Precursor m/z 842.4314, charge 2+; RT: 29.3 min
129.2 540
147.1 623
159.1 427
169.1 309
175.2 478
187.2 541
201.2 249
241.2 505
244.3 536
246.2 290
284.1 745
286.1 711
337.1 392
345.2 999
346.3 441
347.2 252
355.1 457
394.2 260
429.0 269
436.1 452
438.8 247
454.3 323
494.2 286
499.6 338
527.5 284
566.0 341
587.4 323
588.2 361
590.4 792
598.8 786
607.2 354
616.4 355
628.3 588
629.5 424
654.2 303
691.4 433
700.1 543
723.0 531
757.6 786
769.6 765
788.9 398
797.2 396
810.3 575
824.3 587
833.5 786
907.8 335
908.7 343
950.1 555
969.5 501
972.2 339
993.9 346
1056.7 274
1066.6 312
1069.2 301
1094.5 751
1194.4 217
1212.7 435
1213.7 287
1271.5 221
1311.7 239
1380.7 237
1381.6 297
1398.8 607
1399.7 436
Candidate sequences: {"DAVSVDKVLETNEHK": "very high"}
Modified residues: none
Molecular formula: C71H118N20O27
Explained intensity: 40%
Cleavages seen: 10 of 14
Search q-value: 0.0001
Observed mass: 1682.848 Da
Order not fixed by the main ion series: D1-A2, V8-E10, T11-N12
Fragment matches:
129.2 540 ?
147.1 623 y1
159.1 427 a2
169.1 309 b2-H2O
175.2 478 ?
187.2 541 b2
201.2 249 ?
241.2 505 ?
244.3 536 ?
246.2 290 ?
284.1 745 y2
286.1 711 b3
337.1 392 ?
345.2 999 a4
346.3 441 ?
347.2 252 ?
355.1 457 b4-H2O
394.2 260 ?
429.0 269 ?
436.1 452 ?
438.8 247 ?
454.3 323 b5-H2O
494.2 286 ?
499.6 338 ?
527.5 284 ?
566.0 341 ?
587.4 323 b6
588.2 361 ?
590.4 792 ?
598.8 786 ?
607.2 354 ?
616.4 355 ?
628.3 588 y5
629.5 424 ?
654.2 303 ?
691.4 433 ?
700.1 543 y12^2
723.0 531 ?
757.6 786 ?
769.6 765 b14^2
788.9 398 ?
797.2 396 ?
810.3 575 ?
824.3 587 ?
833.5 786 p-H2O^2
907.8 335 ?
908.7 343 ?
950.1 555 ?
969.5 501 y8
972.2 339 ?
993.9 346 ?
1056.7 274 b10
1066.6 312 ?
1069.2 301 ?
1094.5 751 ?
1194.4 217 ?
1212.7 435 y10
1213.7 287 y10+i
1271.5 221 b12
1311.7 239 y11
1380.7 237 y12-H2O
1381.6 297 ?
1398.8 607 y12
1399.7 436 y12+i

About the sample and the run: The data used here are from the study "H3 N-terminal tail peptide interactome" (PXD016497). The sample was prepared from Xenopus laevis. Sample details: material: egg extract; extract: biotinylated H3.3 N-terminal tail peptide pull-down, streptavidin beads. Protease used: trypsin. Peptides were fragmented with HCD and the spectra were recorded on Orbitrap Fusion. MS2 resolution: low (0.5 m/z tolerance).